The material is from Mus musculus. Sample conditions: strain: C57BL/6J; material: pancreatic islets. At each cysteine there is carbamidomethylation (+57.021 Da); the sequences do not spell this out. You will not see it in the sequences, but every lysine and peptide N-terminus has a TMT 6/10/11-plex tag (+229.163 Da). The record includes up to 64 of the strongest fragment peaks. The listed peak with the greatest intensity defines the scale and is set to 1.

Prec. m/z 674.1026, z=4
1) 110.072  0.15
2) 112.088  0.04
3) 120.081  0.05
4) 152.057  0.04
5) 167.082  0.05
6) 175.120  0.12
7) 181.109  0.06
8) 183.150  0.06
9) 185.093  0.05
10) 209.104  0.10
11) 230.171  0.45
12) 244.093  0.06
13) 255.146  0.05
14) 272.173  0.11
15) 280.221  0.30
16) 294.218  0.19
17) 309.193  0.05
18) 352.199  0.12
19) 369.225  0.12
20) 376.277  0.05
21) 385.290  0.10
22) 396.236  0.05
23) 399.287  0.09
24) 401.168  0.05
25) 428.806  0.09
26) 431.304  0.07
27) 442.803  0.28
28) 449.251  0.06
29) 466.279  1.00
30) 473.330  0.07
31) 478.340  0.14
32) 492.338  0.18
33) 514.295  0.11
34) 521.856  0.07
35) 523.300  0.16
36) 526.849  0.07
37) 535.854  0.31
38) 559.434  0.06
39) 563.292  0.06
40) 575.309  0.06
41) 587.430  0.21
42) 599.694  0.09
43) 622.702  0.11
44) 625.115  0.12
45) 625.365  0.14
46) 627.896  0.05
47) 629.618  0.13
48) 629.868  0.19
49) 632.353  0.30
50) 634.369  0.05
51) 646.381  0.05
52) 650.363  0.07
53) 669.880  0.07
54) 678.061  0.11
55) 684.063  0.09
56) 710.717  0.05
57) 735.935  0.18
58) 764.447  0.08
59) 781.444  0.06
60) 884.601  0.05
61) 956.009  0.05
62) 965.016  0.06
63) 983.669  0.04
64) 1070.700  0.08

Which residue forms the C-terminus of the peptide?
Arginine, R.

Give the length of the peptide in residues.
20 residues long.

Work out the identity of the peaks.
[(112.088, "R-NH3 immonium"), (167.082, "int SP-H2O"), (175.120, "y1"), (185.093, "int SP"), (230.171, "intact tag"), (255.146, "y2-NH3"), (272.173, "y2"), (294.218, "b1 2+"), (352.199, "y3-NH3"), (369.225, "y3"), (399.287, "b3 2+"), (401.168, "int PSTD"), (442.803, "b4 2+"), (449.251, "y4-NH3"), (466.279, "y4"), (492.338, "b5 2+"), (526.849, "b6-H2O 2+"), (535.854, "b6 2+"), (559.434, "a1"), (587.430, "b1"), (599.694, "b13 3+"), (627.896, "b8 2+"), (632.353, "y6-H3PO4"), (735.935, "b10 2+"), (764.447, "b11 2+"), (884.601, "b4"), (983.669, "b5"), (1070.700, "b6")]

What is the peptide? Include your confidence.
1. KPLSVSPSTDGLRS(ph)PS(ph)PPPR 0.90

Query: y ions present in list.
y1, y2, y3 and y4.

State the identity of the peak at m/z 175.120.
You are looking at y1 at m/z 175.120, which corresponds to the last residue (R), charge 1+.